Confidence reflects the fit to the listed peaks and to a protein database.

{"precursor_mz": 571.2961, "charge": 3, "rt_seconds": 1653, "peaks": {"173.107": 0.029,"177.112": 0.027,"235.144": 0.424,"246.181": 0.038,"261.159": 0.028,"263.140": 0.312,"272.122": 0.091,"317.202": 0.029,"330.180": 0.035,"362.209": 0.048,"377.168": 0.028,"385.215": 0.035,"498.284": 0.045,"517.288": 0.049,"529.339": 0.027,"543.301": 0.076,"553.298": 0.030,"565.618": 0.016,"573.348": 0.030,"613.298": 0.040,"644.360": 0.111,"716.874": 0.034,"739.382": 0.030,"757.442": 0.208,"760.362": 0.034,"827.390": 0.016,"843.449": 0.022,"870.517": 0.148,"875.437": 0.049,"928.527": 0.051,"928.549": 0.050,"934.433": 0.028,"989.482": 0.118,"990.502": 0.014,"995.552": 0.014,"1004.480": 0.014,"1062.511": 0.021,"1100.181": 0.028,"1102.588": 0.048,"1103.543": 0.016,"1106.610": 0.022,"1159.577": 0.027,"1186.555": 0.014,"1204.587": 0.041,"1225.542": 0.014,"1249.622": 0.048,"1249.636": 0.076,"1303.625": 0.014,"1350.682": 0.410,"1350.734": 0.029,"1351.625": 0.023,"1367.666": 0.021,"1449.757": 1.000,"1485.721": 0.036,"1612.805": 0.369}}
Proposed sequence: VYVTFLNDKDEAAVK
Match confidence: confident
Chemical formula: C78H122N18O25
Matched intensity: 68%
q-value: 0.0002
Organism: Klebsiella pneumoniae
Precursor neutral mass: 1710.866 Da
Order not shown by the fragments: D8-D10, E11-A13, V14-K15
Peaks accounted for: 1449.757 (y13) | 235.144 (a2) | 1350.682 (y12) | 1612.805 (y14) | 263.140 (b2) | 989.482 (y9) | 272.122 (internal EAA) | 1249.636 (y11) | 875.437 (y8) | 517.288 (y5) | 362.209 (b3) | 1102.588 (y10) | 246.181 (y2) | 716.874 (y13-NH3^2) | 934.433 (b8-H2O) | 261.159 (internal FL) | 565.618 (precursor-NH3^3) | 990.502 (y9 M+1)

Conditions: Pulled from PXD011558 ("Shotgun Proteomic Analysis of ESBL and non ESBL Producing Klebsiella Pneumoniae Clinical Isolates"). organism=Klebsiella pneumoniae subsp. pneumoniae KP5-1. Digestion protease: trypsin. The instrument in this experiment was TripleTOF 5600.